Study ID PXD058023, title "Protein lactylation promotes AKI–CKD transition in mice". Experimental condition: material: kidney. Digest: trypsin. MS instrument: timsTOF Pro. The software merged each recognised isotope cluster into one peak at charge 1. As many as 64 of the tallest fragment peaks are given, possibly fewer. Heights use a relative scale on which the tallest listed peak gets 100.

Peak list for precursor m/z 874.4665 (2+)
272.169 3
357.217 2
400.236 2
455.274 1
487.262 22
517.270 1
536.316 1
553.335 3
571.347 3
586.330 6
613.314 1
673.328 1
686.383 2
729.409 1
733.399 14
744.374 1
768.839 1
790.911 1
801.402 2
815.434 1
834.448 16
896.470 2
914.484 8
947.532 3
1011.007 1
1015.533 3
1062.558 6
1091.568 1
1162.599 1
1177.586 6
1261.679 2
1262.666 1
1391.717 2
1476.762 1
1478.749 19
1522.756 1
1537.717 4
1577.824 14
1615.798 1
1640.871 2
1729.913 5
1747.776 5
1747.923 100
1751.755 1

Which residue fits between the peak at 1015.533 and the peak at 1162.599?
The gap comes to 147.066. The residue that fits is phenylalanine (F), residue mass 147.068.

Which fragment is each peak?
parent (1747.923) | y5 (487.262) | y13 (1478.749) | y8 (834.448) | y7 (733.399) | y14 (1577.824) | b8 (914.484) | y11 (1177.586) | y6 (586.330) | y10 (1062.558) | b5 (571.347) | y9 (947.532) | b5-H2O (553.335) | b9 (1015.533) | y2 (272.169) | y12 (1391.717) | b7 (801.402) | b8-H2O (896.470) | b4 (357.217) | b11 (1261.679) | b14 (1476.762) | b10 (1162.599)

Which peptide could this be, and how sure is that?
GIVSK(hib)DDITFVSGAPR, 90%